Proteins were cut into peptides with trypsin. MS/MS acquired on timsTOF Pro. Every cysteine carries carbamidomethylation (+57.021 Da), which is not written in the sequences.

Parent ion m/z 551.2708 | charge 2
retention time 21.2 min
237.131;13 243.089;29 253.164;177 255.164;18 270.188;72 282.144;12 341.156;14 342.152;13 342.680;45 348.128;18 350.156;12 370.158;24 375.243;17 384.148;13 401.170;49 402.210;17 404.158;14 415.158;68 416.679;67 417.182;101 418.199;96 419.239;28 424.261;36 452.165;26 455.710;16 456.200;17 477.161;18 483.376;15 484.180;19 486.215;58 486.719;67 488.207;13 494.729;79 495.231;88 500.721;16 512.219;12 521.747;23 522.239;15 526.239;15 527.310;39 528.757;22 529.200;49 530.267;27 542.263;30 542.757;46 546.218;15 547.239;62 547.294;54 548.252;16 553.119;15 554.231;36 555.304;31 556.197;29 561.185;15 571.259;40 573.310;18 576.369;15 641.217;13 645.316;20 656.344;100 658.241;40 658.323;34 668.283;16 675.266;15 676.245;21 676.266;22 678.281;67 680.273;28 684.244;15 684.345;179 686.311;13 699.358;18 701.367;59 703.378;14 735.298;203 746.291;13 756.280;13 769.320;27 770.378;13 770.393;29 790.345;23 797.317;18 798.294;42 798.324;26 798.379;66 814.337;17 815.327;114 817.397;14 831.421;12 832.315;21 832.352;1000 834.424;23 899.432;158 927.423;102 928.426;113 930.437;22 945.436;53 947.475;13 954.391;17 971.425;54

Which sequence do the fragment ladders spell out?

Precursor (2+) at m/z 551.2708: neutral mass 1100.527 Da.

y fragments, read from the C-terminus, starting with one water and one proton (19.018):
y? 418.199: +399.181 = a stretch that the mass alone does not identify
y? 547.239: +129.040 = E
y? 678.281: +131.042 = M
y? 735.298: +57.017 = G
y? 832.352: +97.054 = P
From the end of the y ladder to the whole peptide (MH+): 269.18 = maybe L/I + R; order not shown

b-ion series, N-terminus onward, starting at 1.007 (a proton):
b2 270.188: +269.181 = maybe L/I + R; order not shown
b4 424.261: +154.073 = maybe G + P; order not shown
b5 555.304: +131.043 = M
b6 684.345: +129.041 = E
b7 798.379: +114.034 = N
b8 927.423: +129.044 = E
Taking water and the last b ion from MH+ leaves 156.10 = R

Together the steps give [269.181]PGMENER, with each open stretch written as its mass.

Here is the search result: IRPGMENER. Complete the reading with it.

IR accounts for the 269.181 gap (calc. 269.185).
Whole peptide: calculated 1100.540 Da, measured 1100.527.

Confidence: secure, 99%
Peak labels: 418.199: y3; 547.239: y4; 678.281: y5; 735.298: y6; 832.352: y7; 416.679: y7²⁺; 494.729: y8²⁺; 270.188: b2; 424.261: b4; 555.304: b5; 684.345: b6; 798.379: b7; 927.423: b8; 401.170: y3-NH3; 814.337: y7-H2O; 815.327: y7-NH3; 971.425: y8-NH3; 486.215: y8-NH3²⁺; 253.164: b2-NH3; 656.344: a6; 899.432: a8; 542.263: precursor-H2O²⁺; 542.757: precursor-NH3²⁺; 415.158: PGME internal; 529.200: PGMEN internal; 658.241: PGMENE internal; 486.719: y8-NH3²⁺ iso1; 495.231: y8²⁺ iso1; 928.426: b8 iso1